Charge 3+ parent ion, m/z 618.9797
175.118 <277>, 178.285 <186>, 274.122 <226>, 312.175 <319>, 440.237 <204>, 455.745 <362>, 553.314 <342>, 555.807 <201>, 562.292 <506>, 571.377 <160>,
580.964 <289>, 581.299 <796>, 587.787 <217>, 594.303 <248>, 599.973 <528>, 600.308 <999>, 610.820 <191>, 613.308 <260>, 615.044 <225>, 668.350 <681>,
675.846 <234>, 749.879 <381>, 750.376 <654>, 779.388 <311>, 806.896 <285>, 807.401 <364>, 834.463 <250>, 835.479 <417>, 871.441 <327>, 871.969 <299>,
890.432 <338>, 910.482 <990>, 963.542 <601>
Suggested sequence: K(gg)NMEQTVK(gg)DLQHR (confidence 0.90)
PTMs: a diglycine remnant of ubiquitin on K1 and a diglycine remnant of ubiquitin on K8 | Formula: C75H127N27O26S | Error: +0.3 ppm | Matched intensity: 47% | Precursor neutral mass: 1853.917 Da
What each peak is: 175.118 = y1, 312.175 = y2, 440.237 = y3, 553.314 = y4, 668.350 = y5, 910.482 = y6, 455.745 = y6^2+, 555.807 = y8^2+, 749.879 = y11^2+, 806.896 = y12^2+, 594.303 = b8^2+, 610.820 = y9-H2O^2+, 675.846 = y10-NH3^2+, 613.308 = parent-NH3^3+, 750.376 = y11^2+ isotope, 807.401 = y12^2+ isotope

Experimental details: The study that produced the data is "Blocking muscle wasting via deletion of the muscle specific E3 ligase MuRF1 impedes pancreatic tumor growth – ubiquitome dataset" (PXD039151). In terms of species, the sample is from Mus musculus. Conditions of this sample: material: tibialis anterior muscle (pooled); extract: diGly (K-ε-GG) ubiquitin remnant peptide enrichment. Protease for the digest: trypsin. The instrument was Orbitrap Fusion Lumos, and the fragmentation method was HCD.